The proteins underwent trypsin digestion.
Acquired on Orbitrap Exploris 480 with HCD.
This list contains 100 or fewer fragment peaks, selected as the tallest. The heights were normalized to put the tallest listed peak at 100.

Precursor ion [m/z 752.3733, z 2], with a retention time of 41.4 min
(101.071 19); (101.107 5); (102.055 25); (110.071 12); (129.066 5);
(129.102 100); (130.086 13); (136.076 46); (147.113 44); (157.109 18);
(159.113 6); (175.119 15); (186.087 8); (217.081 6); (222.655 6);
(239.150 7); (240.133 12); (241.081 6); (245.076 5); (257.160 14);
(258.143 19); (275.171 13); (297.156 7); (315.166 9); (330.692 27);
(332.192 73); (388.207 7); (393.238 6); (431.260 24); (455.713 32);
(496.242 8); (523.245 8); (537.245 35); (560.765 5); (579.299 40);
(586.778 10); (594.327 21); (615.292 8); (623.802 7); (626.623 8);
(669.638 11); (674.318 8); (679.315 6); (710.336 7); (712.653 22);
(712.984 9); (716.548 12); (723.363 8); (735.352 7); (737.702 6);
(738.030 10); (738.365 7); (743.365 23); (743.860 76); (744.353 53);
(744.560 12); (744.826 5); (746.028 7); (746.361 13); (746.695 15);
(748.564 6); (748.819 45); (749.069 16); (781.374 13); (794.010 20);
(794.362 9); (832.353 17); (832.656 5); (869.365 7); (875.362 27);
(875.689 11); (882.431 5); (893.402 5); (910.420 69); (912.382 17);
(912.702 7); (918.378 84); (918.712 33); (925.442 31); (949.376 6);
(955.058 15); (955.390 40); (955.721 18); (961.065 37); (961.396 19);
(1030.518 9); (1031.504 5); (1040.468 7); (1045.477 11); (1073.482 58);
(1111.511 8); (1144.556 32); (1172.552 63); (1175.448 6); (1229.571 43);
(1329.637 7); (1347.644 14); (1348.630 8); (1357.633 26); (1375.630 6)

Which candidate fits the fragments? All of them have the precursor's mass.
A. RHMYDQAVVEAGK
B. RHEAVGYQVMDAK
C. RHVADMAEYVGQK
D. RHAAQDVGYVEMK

Final answer: C, RHVADMAEYVGQK. Matched b and y fragment ions: 8 for A, 5 for B, 25 for C and 5 for D.

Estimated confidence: near certain
Peak assignments: 147.113 = y1 +K, 275.171 = y2 +Q, 332.192 = y3 +G, 431.260 = y4 +V, 594.327 = y5 +Y, 723.363 = y6 +E, 925.442 = y8 +MA, 1040.468 = y9 +D, 1111.511 = y10 +A, 1347.644 = y12 +HV, 674.318 = y12^2, 393.238 = b3 +RHV, 579.299 = b5 +AD, 710.336 = b6 +M, 781.374 = b7 +A, 910.420 = b8 +E, 455.713 = b8^2, 1073.482 = b9 +Y, 537.245 = b9^2, 1172.552 = b10 +V, 586.778 = b10^2, 1229.571 = b11 +G, 615.292 = b11^2, 1357.633 = b12 +Q, 679.315 = b12^2, 129.102 = y1-18, 130.086 = y1-17, 257.160 = y2-18, 258.143 = y2-17, 315.166 = y3-17, 1329.637 = y12-18, 893.402 = b8-17, 1144.556 = a10, 743.365 = parent-18^2, 743.860 = parent-17^2, 186.087 = internal-GQ, 101.071 = Imm-Q, 101.107 = Imm-K, 102.055 = Imm-E, 110.071 = Imm-H, 136.076 = Imm-Y